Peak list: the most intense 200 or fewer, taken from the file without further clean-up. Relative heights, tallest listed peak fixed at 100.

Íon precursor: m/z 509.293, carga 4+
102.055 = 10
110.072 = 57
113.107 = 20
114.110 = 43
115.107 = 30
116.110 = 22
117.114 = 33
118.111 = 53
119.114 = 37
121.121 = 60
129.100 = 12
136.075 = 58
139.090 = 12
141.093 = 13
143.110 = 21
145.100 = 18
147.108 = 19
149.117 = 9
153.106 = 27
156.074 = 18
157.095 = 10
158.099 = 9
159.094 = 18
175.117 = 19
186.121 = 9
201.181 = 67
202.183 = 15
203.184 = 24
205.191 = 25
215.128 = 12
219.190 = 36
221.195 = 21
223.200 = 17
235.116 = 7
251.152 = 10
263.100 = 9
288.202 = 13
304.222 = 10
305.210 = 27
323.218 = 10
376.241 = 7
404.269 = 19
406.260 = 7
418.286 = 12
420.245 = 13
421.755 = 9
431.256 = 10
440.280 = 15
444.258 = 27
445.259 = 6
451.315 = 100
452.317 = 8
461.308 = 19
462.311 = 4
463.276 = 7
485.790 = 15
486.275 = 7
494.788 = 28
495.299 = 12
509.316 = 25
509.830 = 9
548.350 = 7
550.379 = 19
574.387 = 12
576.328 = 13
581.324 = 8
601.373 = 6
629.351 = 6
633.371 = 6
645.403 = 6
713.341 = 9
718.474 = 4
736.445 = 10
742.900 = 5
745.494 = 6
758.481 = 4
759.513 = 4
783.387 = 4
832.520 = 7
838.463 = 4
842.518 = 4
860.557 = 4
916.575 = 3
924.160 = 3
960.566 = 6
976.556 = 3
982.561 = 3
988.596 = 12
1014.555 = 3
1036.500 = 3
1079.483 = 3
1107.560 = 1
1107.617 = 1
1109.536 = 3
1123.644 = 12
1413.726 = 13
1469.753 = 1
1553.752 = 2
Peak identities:
y1 451.315
y2 550.379
y4 736.445
b1 461.308
b6 988.596
b6++ 494.788
b7++ 576.328
b9 1413.726
b10++ 742.900
b5-H2O 842.518
b5-H2O++ 421.755
b6-H2O++ 485.790
b6-NH3++ 486.275
imm(Y) 136.075
tag ion 305.210
tag reporter 113.107
tag reporter 114.110
tag reporter 115.107
tag reporter 116.110
tag reporter 117.114
tag reporter 118.111
tag reporter 119.114
tag reporter 121.121
y1 13C 452.317
b1 13C 462.311
Proposed sequence: (+304.21)-RAQLSQYFDAVK(+304.21), secure
Modified residues: an iTRAQ 8-plex tag on the N-terminus and an iTRAQ 8-plex tag on K12
Calculated monoisotopic mass: 2033.1519 Da
Cleavages seen: 7 of 11
Protein: WW domain-binding protein 11 (WBP11, Q9Y2W2)
Position in protein: 118-129
Species: Homo sapiens
Order not shown by the fragments: A2-Q6

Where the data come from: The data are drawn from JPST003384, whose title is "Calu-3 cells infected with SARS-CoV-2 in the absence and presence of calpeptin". Organism(s): Homo sapiens. Recorded for this sample: strain: Calu-3; material: cells. Cleaved with trypsin. The measurements were made on TripleTOF 5600.